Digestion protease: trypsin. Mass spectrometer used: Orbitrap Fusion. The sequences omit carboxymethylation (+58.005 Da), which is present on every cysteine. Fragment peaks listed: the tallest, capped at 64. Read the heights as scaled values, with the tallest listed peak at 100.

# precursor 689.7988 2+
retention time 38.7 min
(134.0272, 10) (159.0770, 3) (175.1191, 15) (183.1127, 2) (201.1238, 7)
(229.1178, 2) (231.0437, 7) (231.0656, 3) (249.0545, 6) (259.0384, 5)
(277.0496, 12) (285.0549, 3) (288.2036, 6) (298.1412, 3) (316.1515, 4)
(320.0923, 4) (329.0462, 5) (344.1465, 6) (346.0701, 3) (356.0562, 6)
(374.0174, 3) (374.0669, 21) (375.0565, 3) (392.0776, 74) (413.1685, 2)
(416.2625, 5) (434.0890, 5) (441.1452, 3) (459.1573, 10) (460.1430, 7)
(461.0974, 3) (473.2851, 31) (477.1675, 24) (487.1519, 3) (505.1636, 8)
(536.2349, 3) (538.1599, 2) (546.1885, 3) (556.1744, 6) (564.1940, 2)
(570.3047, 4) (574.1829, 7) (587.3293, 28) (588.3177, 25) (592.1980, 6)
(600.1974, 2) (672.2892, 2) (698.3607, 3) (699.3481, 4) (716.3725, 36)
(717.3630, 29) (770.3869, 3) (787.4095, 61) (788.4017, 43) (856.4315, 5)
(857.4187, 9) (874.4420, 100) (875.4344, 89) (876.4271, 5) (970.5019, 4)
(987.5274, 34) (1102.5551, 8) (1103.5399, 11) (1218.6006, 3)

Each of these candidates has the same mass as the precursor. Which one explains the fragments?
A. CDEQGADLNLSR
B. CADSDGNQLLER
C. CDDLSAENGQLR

The answer is C. Counting the matched b and y ions gives 3 for A, 1 for B and 14 for C.

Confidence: confident
Fragment matches: 134.0272 is a1+; 159.0770 is SA internal; 175.1191 is y1+; 183.1127 is LS-H2O internal; 201.1238 is LS internal; 229.1178 is DL internal; 249.0545 is a2+; 259.0384 is b2-H2O+; 277.0496 is b2+; 288.2036 is y2+; 298.1412 is DLS-H2O internal; 316.1515 is DLS internal; 344.1465 is DDL internal; 374.0669 is b3-H2O+; 392.0776 is b3+; 416.2625 is y3+; 473.2851 is y4+; 477.1675 is a4+; 487.1519 is b4-H2O+; 505.1636 is b4+; 570.3047 is y5-NH3+; 574.1829 is b5-H2O+; 587.3293 is y5+; 592.1980 is b5+; 698.3607 is y6-H2O+; 699.3481 is y6-NH3+; 716.3725 is y6+; 770.3869 is y7-NH3+; 787.4095 is y7+; 856.4315 is y8-H2O+; 857.4187 is y8-NH3+; 874.4420 is y8+; 970.5019 is y9-NH3+; 987.5274 is y9+; 1102.5551 is y10+